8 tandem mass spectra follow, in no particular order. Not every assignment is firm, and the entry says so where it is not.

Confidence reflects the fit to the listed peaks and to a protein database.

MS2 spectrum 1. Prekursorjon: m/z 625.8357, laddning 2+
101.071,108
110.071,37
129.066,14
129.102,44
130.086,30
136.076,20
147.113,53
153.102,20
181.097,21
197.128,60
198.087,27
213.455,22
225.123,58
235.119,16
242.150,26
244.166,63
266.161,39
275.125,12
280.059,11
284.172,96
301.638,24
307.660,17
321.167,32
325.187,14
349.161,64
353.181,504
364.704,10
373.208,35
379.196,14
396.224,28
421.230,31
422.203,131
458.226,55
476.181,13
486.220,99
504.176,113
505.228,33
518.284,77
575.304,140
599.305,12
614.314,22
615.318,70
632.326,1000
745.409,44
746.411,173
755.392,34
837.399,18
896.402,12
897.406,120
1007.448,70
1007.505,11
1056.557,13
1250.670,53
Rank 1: PPSTLPDEVAPK (prob. 65%); or something unlisted (prob. 35%)
Measured neutral mass: 1249.657 Da
Peaks accounted for:
129.102,y1-H2O
130.086,y1-NH3
147.113,y1
244.166,y2
755.392,y7
837.399,b8
1007.505,b10
1056.557,y10
1250.670,precursor

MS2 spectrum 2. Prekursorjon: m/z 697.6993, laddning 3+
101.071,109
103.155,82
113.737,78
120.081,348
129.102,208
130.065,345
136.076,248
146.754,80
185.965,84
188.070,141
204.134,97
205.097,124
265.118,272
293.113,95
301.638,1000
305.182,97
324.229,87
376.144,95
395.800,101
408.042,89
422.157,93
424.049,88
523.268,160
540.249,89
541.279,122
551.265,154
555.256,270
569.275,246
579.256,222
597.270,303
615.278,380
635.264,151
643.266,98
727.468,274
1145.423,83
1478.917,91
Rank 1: YEEVNPFLQENPLLVTGK as its M+1 isotope (prob. 90%)
Formula: C96H148N22O30
Protein: Multiple inositol polyphosphate phosphatase 1 (XELAEV_18036769mg, A0A974H9K1)
Measured neutral mass: 2090.076 Da (M+1 peak)
Peaks accounted for:
101.071,Imm-Q
120.081,Imm-F
129.102,y1-H2O
136.076,Imm-Y
204.134,y2
265.118,a2
293.113,b2
305.182,y3
324.229,PLL internal
422.157,b3
635.264,b5
727.468,y7

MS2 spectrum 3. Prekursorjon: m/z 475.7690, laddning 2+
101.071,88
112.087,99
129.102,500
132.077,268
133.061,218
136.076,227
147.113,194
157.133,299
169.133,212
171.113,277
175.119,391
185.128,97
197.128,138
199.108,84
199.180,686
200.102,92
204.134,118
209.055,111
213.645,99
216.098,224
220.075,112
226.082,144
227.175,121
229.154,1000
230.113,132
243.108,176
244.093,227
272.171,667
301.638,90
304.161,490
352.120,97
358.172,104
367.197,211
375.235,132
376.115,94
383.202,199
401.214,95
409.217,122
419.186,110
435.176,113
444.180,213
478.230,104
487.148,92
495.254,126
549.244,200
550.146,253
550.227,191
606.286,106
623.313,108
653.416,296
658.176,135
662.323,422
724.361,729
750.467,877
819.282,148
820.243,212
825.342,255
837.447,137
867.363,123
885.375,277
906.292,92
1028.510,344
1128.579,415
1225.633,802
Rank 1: LLTQQYGK (prob. 99%)
Formula: C43H71N11O13
Measured neutral mass: 949.523 Da
Specificity: one end was not made by the enzyme
Peaks accounted for:
101.071,Imm-Q
129.102,y1-H2O
136.076,Imm-Y
147.113,y1
199.180,a2
204.134,y2
227.175,b2
367.197,y3
478.230,y4-NH3
495.254,y4
606.286,y5-NH3
623.313,y5
724.361,y6
837.447,y7

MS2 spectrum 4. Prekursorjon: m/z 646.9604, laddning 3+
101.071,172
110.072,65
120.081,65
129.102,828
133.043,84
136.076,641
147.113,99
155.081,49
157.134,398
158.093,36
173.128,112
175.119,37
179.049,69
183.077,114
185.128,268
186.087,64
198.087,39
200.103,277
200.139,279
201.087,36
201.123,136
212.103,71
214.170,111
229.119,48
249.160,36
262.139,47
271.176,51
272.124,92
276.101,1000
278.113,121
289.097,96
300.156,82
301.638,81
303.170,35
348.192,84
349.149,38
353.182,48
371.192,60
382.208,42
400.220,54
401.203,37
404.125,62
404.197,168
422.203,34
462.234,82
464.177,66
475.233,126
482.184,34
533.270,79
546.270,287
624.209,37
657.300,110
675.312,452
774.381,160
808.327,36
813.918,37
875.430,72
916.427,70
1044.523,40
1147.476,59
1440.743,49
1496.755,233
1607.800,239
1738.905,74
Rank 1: ALYNADC[+57.0215]QQTVEAAKPC[+57.0215] (prob. 99%)
Formula: C80H127N23O29S2
Measured neutral mass: 1937.859 Da
Specificity: one end was not made by the enzyme
Peaks accounted for:
101.071,Imm-Q
133.043,Imm-C(cam)
136.076,Imm-Y
157.134,a2
158.093,NA-CO internal
173.128,TV-CO internal
179.049,y1
183.077,EA-H2O internal
185.128,b2
186.087,NA internal
200.139,AK internal
201.087,EA internal
201.123,TV internal
229.119,VE internal
271.176,AAK internal
272.124,EAA internal
276.101,y2
278.113,YN internal
289.097,C[+57.0215]Q internal
300.156,VEA internal
348.192,b3
349.149,YNA internal
371.192,VEAA internal
400.220,EAAK internal
401.203,TVEA internal
404.125,DC[+57.0215]Q internal
404.197,y3
462.234,b4
464.177,YNAD internal
475.233,y4
533.270,b5
546.270,y5
657.300,y6-H2O
675.312,y6
774.381,y7
808.327,b7
875.430,y8
1147.476,b10-H2O

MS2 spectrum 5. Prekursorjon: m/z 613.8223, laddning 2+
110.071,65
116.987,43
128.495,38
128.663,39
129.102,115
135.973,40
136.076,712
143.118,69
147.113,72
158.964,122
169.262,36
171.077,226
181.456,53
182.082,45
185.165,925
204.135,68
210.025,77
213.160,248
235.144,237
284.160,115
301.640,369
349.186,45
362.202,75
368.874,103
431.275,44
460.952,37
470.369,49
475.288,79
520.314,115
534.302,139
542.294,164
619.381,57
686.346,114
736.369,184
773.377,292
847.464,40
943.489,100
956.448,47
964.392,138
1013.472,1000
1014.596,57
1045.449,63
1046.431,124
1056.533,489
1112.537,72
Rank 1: GLP[+15.9949]GLSGSP[+15.9949]GPAGK (prob. 70%); or something unlisted (prob. 30%)
Measured neutral mass: 1225.630 Da
Peaks accounted for:
129.102,y1-H2O
143.118,a2
147.113,y1
204.135,y2
284.160,b3
542.294,y6
686.346,y8
773.377,y9
943.489,y11
1056.533,y12

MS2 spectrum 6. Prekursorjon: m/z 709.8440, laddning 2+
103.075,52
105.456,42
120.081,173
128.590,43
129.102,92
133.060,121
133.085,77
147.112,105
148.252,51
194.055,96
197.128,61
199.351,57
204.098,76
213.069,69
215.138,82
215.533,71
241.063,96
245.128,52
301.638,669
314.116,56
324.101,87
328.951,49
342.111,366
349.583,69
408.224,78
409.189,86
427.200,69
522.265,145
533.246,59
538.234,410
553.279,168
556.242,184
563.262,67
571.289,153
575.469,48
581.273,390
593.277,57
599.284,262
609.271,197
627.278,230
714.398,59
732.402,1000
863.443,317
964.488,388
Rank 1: C[+39.9949]PTLTMPLNGGFK (prob. 75%); or something unlisted (prob. 25%)
Measured neutral mass: 1417.673 Da
Peaks accounted for:
120.081,Imm-F
129.102,y1-H2O
147.112,y1
197.128,TL-H2O internal
213.069,a2
215.138,TL internal
241.063,b2
314.116,a3
324.101,b3-H2O
342.111,b3
408.224,y4
522.265,y5
538.234,b5-H2O
556.242,b5
732.402,y7
863.443,y8
964.488,y9

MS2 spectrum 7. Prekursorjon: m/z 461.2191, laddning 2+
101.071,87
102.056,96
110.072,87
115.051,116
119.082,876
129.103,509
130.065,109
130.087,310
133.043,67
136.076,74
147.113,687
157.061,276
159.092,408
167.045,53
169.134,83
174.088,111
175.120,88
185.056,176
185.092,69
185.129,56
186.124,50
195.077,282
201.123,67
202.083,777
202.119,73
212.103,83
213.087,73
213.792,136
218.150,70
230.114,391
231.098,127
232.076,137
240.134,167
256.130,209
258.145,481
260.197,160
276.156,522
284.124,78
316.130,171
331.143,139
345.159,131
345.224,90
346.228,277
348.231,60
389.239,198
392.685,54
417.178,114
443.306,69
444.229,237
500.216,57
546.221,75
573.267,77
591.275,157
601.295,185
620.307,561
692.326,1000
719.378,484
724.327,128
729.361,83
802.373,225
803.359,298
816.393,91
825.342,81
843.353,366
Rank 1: TQTEWEK (prob. 95%)
Formula: C40H60N10O15
Measured neutral mass: 920.424 Da
Peaks accounted for:
101.071,Imm-Q
102.056,Imm-E
129.103,y1-H2O
130.087,y1-NH3
147.113,y1
159.092,Imm-W
202.119,a2
212.103,b2-H2O
213.087,b2-NH3
230.114,b2
258.145,y2-H2O
276.156,y2
417.178,TEW internal
444.229,y3-H2O
546.221,TEWE internal
573.267,y4-H2O
591.275,y4
692.326,y5
802.373,y6-H2O
803.359,y6-NH3

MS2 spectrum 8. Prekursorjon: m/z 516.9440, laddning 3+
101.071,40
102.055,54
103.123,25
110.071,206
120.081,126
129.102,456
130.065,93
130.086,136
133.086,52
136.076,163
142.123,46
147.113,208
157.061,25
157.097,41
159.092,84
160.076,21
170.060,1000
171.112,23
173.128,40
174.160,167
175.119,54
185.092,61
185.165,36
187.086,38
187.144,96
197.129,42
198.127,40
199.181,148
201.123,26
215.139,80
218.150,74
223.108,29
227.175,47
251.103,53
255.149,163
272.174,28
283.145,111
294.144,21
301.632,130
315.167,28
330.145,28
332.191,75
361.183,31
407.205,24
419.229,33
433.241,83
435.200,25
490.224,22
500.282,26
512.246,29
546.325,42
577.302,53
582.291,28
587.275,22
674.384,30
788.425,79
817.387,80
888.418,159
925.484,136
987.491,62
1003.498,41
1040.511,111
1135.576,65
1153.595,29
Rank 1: not identified
Measured neutral mass: 1547.810 Da

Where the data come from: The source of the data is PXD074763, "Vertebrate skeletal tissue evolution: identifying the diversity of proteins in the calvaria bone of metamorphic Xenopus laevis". This sample is of Xenopus laevis origin. The digest was prepared with trypsin. Instrument of acquisition: Q Exactive HF-X. Processing: isotope clusters collapsed and converted to charge 1; other peaks left as measured.